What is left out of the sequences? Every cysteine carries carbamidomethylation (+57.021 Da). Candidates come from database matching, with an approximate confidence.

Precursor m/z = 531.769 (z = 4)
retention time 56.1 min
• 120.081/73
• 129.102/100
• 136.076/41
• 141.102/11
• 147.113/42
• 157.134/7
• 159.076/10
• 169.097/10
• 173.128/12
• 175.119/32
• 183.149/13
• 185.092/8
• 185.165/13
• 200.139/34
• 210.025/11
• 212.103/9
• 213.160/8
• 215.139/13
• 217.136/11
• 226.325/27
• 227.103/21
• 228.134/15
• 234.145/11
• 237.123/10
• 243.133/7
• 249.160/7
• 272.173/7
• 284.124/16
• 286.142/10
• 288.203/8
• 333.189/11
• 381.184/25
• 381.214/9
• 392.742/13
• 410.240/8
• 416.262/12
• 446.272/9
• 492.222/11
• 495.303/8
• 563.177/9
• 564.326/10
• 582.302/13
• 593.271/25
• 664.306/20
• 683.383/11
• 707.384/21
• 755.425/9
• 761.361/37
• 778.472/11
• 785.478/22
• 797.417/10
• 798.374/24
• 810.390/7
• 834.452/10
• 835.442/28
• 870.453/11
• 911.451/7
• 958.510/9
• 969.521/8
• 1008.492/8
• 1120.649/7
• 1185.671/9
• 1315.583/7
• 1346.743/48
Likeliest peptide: MDAKQEPNLQVDHMNLLK
Estimated probability: 0.60
Precursor neutral mass: 2123.047 Da
Annotated peaks:
y1-18	129.102
y1	147.113
y6	755.425
y7	870.453
y8	969.521
Apparently also in the isolation window: RIPQSTLSEFYPR (3+), giving y1 175.119, y2 272.173, b4 495.303, y4 582.302, b6 683.383, y6 798.374

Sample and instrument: In terms of species, the sample is from Rattus norvegicus. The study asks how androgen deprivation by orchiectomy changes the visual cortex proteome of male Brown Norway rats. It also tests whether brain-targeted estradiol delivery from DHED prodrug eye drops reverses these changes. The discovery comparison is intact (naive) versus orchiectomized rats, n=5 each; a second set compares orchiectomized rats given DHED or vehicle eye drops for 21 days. Experimental condition: strain: Brown Norway; material: visual cortex. Cleaved with trypsin. Measured on Orbitrap Exploris 480.